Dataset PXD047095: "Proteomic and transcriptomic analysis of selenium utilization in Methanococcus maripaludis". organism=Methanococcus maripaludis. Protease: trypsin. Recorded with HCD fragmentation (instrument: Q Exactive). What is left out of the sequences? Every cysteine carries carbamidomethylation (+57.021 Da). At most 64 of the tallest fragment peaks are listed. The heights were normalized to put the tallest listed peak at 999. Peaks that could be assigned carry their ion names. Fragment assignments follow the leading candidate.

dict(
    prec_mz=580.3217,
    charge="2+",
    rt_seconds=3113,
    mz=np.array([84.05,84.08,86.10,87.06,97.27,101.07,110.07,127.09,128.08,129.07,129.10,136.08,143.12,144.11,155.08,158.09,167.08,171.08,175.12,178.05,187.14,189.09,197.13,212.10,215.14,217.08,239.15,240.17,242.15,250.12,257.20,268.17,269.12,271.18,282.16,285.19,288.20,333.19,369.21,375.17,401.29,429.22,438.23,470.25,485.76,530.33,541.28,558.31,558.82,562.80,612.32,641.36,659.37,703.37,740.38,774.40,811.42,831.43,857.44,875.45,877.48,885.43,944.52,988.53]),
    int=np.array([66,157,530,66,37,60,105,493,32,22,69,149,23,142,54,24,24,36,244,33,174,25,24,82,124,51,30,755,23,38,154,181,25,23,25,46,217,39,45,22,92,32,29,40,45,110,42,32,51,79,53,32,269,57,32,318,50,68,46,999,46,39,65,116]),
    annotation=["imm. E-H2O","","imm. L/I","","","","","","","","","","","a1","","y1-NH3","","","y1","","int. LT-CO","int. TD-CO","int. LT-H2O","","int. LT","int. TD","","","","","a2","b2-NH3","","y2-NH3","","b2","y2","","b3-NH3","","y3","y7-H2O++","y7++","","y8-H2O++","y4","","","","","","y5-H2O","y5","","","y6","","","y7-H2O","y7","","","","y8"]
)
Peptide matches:
1. K[Carbamyl]LTDEELIR - 0.85
2. none of these - 0.15
Modified residues: carbamylation on K1
Theoretical neutral mass: 1158.6245 Da
Precursor mass error: +3.8 ppm
Bond coverage: 8 of 8
Residues whose order the peaks leave open: none